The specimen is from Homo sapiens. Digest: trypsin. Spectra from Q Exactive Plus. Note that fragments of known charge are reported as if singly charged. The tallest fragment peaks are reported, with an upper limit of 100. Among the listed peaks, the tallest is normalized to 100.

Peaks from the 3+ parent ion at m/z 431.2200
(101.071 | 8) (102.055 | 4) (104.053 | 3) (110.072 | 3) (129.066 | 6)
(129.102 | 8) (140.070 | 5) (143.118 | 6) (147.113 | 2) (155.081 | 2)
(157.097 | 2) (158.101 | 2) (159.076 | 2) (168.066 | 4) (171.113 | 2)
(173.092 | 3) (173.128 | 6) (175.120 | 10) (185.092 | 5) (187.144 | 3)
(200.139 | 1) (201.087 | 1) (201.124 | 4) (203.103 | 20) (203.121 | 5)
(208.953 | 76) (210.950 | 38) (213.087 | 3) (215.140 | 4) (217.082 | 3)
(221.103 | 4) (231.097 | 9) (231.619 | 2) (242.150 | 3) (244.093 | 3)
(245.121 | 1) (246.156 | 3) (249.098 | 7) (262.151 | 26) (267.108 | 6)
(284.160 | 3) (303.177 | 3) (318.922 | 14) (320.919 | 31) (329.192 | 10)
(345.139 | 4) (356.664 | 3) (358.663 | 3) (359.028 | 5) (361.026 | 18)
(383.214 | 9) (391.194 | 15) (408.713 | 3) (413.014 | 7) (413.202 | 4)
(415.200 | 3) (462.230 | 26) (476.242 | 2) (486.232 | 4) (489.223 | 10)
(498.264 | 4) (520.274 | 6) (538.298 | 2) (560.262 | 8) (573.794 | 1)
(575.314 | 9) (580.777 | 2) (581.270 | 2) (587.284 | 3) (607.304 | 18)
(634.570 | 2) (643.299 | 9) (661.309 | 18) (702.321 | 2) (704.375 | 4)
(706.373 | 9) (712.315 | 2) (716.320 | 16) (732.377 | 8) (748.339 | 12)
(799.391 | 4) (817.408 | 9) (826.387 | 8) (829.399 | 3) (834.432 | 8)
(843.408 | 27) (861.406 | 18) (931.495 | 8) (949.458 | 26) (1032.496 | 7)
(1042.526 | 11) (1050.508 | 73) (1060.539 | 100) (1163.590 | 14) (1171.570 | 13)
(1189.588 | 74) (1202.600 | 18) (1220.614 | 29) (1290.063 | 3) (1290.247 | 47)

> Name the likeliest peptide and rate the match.
#1 AGLTDQVSHHAR 99%

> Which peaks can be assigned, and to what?
101.071,a2
110.072,Imm-H
129.066,b2
175.120,y1
242.150,b3
246.156,y2
345.139,TDQ internal
383.214,y3
408.713,y7-18^2+
520.274,y4
607.304,y5
706.373,y6
817.408,y7-17
834.432,y7
949.458,y8
1032.496,y9-18
1050.508,y9
1163.590,y10
1202.600,y11-18
1220.614,y11

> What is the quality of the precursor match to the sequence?
We calculate m/z 431.2216, so the error is -3.7 ppm.

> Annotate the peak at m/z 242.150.
m/z 242.150, ion b3, the first 3 residues (AGL), charge 1+.

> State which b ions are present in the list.
b2 and b3.